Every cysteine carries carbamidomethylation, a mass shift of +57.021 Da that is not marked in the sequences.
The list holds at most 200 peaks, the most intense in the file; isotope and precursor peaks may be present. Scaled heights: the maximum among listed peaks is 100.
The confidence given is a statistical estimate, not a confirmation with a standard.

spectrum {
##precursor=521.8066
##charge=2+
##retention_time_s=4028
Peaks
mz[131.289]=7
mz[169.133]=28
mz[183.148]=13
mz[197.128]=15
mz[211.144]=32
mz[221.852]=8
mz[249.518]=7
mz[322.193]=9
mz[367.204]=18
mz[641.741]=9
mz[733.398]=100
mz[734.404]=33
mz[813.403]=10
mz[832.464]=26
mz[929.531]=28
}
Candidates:
  IPVLPYGQR	probable, 90%
Modified residues: none; Intensity explained: 85%; Bonds covered: 3 of 8; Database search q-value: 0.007; Protein match: Katanin-interacting protein (KATNIP, O60303); Residues: 968-976; Order taken from the database: L4-R9
Peak annotations: 169.133 [internal PV-28]; 183.148 [a2]; 197.128 [internal PV]; 211.144 [b2]; 367.204 [y6^2]; 733.398 [y6]; 734.404 [y6 iso1]; 832.464 [y7]; 929.531 [y8]

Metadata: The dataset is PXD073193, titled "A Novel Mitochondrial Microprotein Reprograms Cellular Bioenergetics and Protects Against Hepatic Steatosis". The sample is from Homo sapiens. Conditions of this sample: extract: immunoprecipitate, in-gel tryptic digest. The digesting enzyme was trypsin. Recorded with HCD fragmentation (instrument: Orbitrap Exploris 480).